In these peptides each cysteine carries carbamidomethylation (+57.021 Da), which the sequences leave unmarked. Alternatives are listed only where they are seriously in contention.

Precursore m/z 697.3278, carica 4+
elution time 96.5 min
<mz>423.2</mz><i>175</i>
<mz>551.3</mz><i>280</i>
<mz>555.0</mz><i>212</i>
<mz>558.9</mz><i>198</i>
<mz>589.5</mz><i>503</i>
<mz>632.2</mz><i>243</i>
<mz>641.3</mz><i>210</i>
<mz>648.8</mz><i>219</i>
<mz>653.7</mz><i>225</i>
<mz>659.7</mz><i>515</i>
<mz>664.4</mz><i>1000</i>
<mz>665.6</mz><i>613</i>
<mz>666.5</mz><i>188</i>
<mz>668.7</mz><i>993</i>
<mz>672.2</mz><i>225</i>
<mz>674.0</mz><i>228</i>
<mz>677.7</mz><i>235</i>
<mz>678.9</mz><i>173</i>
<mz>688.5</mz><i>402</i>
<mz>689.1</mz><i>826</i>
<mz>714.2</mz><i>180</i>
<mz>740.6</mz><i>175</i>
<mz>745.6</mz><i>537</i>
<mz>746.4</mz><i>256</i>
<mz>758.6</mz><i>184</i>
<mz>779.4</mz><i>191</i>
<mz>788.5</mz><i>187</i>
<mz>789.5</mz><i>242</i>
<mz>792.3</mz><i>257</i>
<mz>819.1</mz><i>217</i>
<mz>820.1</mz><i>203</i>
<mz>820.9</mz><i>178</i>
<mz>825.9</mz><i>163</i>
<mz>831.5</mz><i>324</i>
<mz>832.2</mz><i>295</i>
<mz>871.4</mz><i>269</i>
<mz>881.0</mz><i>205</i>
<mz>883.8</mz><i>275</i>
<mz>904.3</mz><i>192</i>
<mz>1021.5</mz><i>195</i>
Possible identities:
  KRIEGGSS(ph)NVFSM(ox)FEQTQIQEFK (tentative, 40%)
  KRIEGGS(ph)SNVFSM(ox)FEQTQIQEFK (doubtful, 30%)
  KRIEGGSSNVFS(ph)M(ox)FEQTQIQEFK (doubtful, 30%)
Localization is not certain.
Observed mass: 2785.282 Da
Ion assignments (first sequence): 423.2: y3 | 551.3: y4 | 555.0: b10^2+ | 589.5: b15^3+ | 641.3: b6 | 664.4: y5 | 745.6: b13^2+ | 792.3: y6 | 819.1: b14^2+ | 883.8: b15^2+ | 1021.5: y8

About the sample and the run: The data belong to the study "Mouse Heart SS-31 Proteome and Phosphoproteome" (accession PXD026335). The sample was prepared from Mus musculus. Digestion of the proteins employed trypsin. Method used for fragmentation: CID. Fragment tolerance: 0.5 m/z.